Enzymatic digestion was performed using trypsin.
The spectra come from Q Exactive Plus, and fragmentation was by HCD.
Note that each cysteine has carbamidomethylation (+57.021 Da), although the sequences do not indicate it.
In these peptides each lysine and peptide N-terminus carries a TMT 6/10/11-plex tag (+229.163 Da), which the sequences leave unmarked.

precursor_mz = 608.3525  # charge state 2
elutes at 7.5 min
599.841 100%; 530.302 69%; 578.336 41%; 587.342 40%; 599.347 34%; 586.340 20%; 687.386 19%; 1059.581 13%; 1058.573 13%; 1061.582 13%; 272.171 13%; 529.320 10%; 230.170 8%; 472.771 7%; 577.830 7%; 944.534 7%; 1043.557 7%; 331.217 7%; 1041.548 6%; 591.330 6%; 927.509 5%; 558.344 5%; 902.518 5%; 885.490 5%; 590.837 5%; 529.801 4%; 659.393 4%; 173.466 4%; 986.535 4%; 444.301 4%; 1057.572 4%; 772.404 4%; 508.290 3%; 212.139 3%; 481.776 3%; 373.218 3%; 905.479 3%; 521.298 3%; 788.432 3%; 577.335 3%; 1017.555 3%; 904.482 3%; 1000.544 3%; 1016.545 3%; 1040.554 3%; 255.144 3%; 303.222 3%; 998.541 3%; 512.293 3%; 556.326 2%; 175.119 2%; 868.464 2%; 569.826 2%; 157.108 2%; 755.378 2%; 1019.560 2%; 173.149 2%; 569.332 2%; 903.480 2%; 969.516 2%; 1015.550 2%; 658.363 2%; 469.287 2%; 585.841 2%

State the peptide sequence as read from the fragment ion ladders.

The precursor at m/z 608.3525, charge 2+, has a neutral mass of 1214.690 Da.

For the y series, read from the C-terminus and start from water plus a proton (19.018):
y1 175.119: +156.101 = R
y2 272.171: +97.052 = P
y4 529.320: +257.149 = maybe R + T; order not shown
y5 658.363: +129.043 = E
y6 772.404: +114.041 = N
y7 885.490: +113.086 = L/I
The last y ion falls 330.21 short of MH+, which corresponds to T with the terminal +229.16

We read the b series from the N-terminus, starting from a proton (1.007):
b1 331.217: +330.210 = T with the terminal +229.16
b2 444.301: +113.084 = L/I
b3 558.344: +114.043 = N
b4 687.386: +129.042 = E
b5 788.432: +101.046 = T
b6 944.534: +156.102 = R
MH+ less water exceeds the last b ion by 253.15, corresponding to maybe P + R; order not shown

The matching peptide is TLNETRPR; 1214.693 Da is its calculated mass. The steps do not tell L from I, so the letters chosen there are not shown by the ladders.

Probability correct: 99%
Fragment annotation:
157.108 → y1-H2O
175.119 → y1
230.170 → cleaved tag
255.144 → y2-NH3
272.171 → y2
303.222 → a1
331.217 → b1
444.301 → b2
472.771 → b6(2+)
512.293 → y4-NH3
521.298 → b7(2+)
529.320 → y4
558.344 → b3
599.347 → parent-H2O(2+)
599.841 → parent-NH3(2+)
658.363 → y5
659.393 → a4
687.386 → b4
755.378 → y6-NH3
772.404 → y6
788.432 → b5
868.464 → y7-NH3
885.490 → y7
927.509 → b6-NH3
944.534 → b6